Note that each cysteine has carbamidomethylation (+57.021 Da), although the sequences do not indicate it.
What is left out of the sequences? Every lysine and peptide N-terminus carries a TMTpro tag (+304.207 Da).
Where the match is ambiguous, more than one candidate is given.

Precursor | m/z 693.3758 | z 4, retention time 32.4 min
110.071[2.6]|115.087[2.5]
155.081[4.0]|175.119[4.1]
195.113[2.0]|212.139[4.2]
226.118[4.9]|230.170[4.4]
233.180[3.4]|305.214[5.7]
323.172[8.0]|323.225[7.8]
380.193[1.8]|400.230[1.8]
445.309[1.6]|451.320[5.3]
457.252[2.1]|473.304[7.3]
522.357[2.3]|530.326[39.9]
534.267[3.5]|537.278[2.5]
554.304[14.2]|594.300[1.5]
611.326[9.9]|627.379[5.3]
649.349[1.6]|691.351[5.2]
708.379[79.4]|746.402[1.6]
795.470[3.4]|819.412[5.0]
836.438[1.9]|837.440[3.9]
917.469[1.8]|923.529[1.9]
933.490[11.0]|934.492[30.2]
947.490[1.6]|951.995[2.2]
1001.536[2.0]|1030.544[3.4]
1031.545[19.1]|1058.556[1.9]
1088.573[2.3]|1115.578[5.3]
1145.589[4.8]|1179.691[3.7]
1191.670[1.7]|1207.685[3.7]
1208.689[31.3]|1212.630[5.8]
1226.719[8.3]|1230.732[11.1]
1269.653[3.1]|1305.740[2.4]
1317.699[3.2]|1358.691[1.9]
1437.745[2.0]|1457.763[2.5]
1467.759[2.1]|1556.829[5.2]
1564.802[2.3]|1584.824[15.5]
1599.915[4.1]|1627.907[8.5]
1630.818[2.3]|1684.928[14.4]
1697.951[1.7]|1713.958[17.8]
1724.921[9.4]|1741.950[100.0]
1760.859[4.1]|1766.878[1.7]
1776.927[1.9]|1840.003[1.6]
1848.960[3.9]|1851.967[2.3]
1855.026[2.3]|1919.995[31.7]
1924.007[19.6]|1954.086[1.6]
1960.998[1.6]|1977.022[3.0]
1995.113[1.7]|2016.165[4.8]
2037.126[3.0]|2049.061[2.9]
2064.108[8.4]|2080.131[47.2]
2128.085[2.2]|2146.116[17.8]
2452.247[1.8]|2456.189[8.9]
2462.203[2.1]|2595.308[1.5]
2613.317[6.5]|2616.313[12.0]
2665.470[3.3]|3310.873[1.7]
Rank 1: PAGPPAQQRPPPQGGPPQPGPGPQR (confidence 99%)
PTMs: only the fixed ones; Calculated mass: 2769.4748 Da; Error: -0.2 ppm; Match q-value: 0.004; Protein match: Synapsin-1 (Syn1, P09951); Organism: Rattus norvegicus; Order not fixed by the main ion series: P1-A2, P5-A6, Q8-R9, P10-G15, P23-Q24
Annotation: y1 = 175.119, int(AGP) = 226.118, tag ion = 305.214, int(PPQ) = 323.172, int(PPQG) = 380.193, y3 = 400.230, a2 = 445.309, y4 = 457.252, b2 = 473.304, b3 = 530.326, int(PPPQGG) = 534.267, y5-NH3 = 537.278, y5 = 554.304, y6-NH3 = 594.300, y6 = 611.326, b4 = 627.379, y7-NH3 = 691.351, y7 = 708.379, b6 = 795.470, y8-NH3 = 819.412, y8 = 836.438, b7 = 923.529, y9 = 933.490, y10 = 1030.544, a9 = 1179.691, b9 = 1207.685

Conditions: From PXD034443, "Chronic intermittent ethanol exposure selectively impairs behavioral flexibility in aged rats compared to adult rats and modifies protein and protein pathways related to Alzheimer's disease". The sample was prepared from Rattus norvegicus. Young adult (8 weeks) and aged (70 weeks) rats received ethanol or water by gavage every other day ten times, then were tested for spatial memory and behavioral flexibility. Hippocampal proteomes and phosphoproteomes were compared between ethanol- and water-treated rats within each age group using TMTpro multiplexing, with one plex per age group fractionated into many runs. Conditions of this sample: material: hippocampus; time: aged (70 weeks old at start); tmt mix: ethanol gavage and water gavage rats; fraction: 24. Digestion: trypsin. The measurements were made on Q Exactive HF.